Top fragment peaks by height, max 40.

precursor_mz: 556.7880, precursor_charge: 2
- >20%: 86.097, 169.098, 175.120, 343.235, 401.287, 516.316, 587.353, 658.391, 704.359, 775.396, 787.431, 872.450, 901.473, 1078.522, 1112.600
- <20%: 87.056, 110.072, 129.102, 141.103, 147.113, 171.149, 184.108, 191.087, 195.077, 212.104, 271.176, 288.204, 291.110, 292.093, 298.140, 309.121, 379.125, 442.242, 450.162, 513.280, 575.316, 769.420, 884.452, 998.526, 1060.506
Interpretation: NPNEAADIIR (confidence 99%)
Modifications: none; Formula: C46H77N15O17; Calculated monoisotopic mass: 1111.5622 Da; Mass error: -0.7 ppm; Intensity explained: 49%; Protein's organism: Streptomyces rimosus; Precursor neutral mass: 1111.561 Da; Stretches of unproven order: none
Marked peaks:
L/I immonium 86.097
a1 87.056
y1 175.120
a2 184.108
b2-NH3 195.077
b2 212.104
y2-NH3 271.176
y2 288.204
b3-NH3 309.121
y3 401.287
y8-H2O++ 442.242
y4 516.316
y5 587.353
y6 658.391
y7-H2O 769.420
y7 787.431
y8-NH3 884.452
y8 901.473
y9 998.526

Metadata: Sample species: Streptomyces rimosus subsp. rimosus. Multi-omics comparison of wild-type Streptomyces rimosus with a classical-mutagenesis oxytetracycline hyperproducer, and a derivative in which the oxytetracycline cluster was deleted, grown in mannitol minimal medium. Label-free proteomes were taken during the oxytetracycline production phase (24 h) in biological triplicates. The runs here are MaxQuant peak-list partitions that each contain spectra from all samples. Proteins were cut into peptides with trypsin. The instrument used was Q Exactive HF. These are deconvoluted peaks, so an ion of higher charge, the precursor included, can appear at its 1+ m/z.